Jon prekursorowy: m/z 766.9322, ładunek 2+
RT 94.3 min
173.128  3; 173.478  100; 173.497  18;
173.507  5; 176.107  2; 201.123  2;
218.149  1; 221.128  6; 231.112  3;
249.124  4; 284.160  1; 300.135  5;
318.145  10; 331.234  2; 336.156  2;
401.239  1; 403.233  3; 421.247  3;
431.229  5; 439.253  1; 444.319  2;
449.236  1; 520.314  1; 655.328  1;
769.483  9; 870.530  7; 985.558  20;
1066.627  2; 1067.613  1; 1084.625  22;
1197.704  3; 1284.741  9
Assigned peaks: 218.15 y2 | 331.23 y3 | 444.32 y4 | 769.48 y7 | 870.53 y8 | 985.56 y9 | 1084.63 y10 | 1197.70 y11 | 1284.74 y12 | 249.12 b2 | 336.16 b3 | 449.24 b4 | 201.12 y2-NH3 | 231.11 b2-H2O | 318.15 b3-H2O | 431.23 b4-H2O | 221.13 a2 | 421.25 a4 | 401.24 internal-TSIV | 439.25 internal-PEVI
Proposed peptides:
#1 FTSIVDTPEVILAK: 0.99
Mods: none | Chemical formula: C71H117N15O22 | Calculated mass: 1531.8498 Da | Precursor mass error: +0.1 ppm | Share of listed intensity explained: 44% | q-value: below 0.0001 | Observed mass: 1531.850 Da | Order not shown by the fragments: F1-T2, P8-V10, A13-K14

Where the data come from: Sample from Sus scrofa. Experimental condition: material: vocal fold; treatment: native (not decellularized). enzyme=trypsin. Run on Orbitrap Fusion.